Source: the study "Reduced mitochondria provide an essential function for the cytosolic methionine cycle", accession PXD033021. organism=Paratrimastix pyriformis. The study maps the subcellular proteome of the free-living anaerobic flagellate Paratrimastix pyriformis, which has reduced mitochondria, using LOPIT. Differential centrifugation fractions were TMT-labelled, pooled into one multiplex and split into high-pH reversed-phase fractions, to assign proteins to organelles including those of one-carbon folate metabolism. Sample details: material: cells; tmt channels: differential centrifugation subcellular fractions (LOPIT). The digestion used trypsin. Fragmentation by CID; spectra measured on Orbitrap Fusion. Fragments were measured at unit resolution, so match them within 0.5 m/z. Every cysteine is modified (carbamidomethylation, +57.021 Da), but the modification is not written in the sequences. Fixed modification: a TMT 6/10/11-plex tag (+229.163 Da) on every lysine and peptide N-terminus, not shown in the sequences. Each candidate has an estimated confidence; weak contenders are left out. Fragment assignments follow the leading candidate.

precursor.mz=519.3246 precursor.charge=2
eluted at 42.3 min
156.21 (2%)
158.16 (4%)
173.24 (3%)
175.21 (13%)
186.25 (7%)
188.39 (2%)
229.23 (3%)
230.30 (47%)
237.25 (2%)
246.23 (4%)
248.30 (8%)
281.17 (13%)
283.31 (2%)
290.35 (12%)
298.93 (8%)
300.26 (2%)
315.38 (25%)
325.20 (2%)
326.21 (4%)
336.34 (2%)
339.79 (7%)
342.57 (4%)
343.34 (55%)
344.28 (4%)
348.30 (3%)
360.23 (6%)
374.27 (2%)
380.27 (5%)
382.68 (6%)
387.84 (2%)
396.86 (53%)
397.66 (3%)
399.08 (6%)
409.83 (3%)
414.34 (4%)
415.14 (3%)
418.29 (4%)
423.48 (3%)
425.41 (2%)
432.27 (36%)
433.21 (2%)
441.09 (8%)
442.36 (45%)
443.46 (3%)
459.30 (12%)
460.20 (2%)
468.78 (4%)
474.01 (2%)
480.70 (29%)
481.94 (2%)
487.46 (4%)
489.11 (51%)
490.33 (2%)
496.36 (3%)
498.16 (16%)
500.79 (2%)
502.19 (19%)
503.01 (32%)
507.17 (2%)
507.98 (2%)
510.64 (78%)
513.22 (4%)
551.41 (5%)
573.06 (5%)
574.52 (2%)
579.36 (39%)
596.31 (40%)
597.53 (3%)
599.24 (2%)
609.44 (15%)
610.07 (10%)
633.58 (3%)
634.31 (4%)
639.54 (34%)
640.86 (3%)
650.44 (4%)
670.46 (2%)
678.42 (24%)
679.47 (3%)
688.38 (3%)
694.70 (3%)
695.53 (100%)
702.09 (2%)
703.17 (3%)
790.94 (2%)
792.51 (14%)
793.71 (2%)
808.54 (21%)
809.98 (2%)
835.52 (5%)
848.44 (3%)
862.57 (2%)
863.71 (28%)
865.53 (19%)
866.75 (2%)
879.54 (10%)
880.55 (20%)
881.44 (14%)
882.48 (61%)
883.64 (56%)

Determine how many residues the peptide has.
Residues: 7.

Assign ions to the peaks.
ion	m/z
y1-17	158.16
y1	175.21
y2-17	229.23
y4^2+	230.30
y2	246.23
y5^2+	298.93
a1	315.38
b1	343.34
y3	360.23
b5^2+	396.86
a2	414.34
b6^2+	432.27
b2	442.36
b2 M+1	443.46
y4	459.30
y4 M+1	460.20
parent-18^2+	510.64
a3	551.41
b3	579.36
y5	596.31
b4	678.42
b4 M+1	679.47
y6	695.53
b5	792.51
b6	863.71

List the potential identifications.
#1 IVHVNAR - 99%

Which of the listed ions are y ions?
y1, y2, y3, y4, y5 and y6.